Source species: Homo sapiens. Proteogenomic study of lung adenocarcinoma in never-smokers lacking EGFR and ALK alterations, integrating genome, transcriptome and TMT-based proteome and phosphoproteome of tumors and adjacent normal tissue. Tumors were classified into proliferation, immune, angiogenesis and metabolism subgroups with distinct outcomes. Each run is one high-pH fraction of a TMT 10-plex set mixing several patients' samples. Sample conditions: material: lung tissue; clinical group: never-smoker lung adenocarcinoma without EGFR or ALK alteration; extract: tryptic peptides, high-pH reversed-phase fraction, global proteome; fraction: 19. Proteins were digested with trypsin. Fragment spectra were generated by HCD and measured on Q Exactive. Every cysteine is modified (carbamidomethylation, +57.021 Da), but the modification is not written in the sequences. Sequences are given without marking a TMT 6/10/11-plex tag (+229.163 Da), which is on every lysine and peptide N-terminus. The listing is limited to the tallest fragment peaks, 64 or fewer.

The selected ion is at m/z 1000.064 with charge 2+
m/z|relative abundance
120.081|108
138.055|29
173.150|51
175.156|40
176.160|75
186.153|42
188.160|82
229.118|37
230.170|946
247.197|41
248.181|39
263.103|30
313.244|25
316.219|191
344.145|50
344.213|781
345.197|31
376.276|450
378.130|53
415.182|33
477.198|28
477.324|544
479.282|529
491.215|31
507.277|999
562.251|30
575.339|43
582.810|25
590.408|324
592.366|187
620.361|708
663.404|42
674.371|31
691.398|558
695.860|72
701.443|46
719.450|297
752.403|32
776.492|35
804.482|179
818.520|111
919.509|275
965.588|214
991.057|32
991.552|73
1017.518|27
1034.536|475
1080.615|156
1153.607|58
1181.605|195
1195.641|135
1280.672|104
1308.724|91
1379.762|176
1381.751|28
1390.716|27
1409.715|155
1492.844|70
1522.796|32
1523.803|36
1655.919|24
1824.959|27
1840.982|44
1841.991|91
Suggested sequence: NYIALDDFVEITK (secure)
Formula: C87[13C]8H149N17[15N]2O27 | Bonds covered: 12 of 12 | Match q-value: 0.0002 | Source protein: Wolframin (WFS1, O76024) | Residues: 240-252
Explained peaks:
imm F: 120.08
internal-LD: 229.12
whole tag: 230.17
internal-DF: 263.10
a1: 316.22
internal-LDD: 344.15
b1: 344.21
y1: 376.28
internal-DDF: 378.13
internal-ALDD: 415.18
internal-DDFV: 477.20
y2: 477.32
a2: 479.28
internal-LDDF: 491.22
b2: 507.28
y3: 590.41
a3: 592.37
b3: 620.36
a4: 663.40
b4-NH3: 674.37
b4: 691.40
y4-H2O: 701.44
y4: 719.45
a5: 776.49
b5: 804.48
y5: 818.52
b6: 919.51
y6: 965.59
parent-H2O 2+: 991.06
parent-NH3 2+: 991.55
b7-NH3: 1017.52
b7: 1034.54
y7: 1080.62
a8: 1153.61
b8: 1181.61
y8: 1195.64
b9: 1280.67
y9: 1308.72
y10: 1379.76
b10: 1409.72
y11: 1492.84
b11: 1522.80
b11 M+1: 1523.80
y12: 1655.92